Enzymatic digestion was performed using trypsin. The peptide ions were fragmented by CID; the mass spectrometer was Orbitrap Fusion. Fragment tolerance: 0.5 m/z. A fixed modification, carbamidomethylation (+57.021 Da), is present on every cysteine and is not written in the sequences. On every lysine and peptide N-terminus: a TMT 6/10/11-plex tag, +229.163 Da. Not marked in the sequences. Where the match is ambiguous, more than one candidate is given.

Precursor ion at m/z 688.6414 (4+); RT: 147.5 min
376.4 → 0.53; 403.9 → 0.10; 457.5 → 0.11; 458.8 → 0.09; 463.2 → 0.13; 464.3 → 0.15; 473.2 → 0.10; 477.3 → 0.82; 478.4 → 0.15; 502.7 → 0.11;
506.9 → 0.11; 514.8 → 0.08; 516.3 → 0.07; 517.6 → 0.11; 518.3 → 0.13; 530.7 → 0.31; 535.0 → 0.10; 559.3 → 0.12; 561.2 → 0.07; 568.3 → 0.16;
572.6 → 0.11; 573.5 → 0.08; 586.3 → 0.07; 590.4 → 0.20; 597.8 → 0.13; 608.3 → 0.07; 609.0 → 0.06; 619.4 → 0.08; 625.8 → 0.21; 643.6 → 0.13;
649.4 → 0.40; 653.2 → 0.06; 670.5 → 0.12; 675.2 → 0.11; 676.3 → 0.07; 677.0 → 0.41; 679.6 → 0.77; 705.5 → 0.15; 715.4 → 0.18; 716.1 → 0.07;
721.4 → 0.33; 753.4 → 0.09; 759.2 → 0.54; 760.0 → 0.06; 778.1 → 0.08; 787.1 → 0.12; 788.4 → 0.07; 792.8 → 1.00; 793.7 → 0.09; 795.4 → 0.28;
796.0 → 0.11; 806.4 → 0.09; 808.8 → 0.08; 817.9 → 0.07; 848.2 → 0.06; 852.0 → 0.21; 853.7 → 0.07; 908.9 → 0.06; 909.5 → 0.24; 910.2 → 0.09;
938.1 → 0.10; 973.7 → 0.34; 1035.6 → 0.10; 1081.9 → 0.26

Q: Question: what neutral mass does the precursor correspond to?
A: The neutral mass is 2750.536 Da, from (m/z − 1.00728) × 4.

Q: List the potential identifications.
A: TTVAECLLDKLDGATDLTK
Est. probability: 99%

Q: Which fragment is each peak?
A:
- 376.4: y1
- 403.9: y5^2+
- 477.3: y2
- 478.4: y2 M+1
- 590.4: y3
- 705.5: y4
- 788.4: y5-H2O
- 795.4: b10^2+
- 806.4: y5
- 817.9: y11^2+
- 852.0: b11^2+
- 909.5: b12^2+
- 938.1: b13^2+
- 973.7: b14^2+
- 1081.9: b16^2+

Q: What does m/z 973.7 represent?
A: The annotation at m/z 973.7 is b14^2+, which stands for the first 14 residues (TTVAECLLDKLDGA), charge 2+.

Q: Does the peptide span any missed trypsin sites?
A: The sequence shows 1: after K10.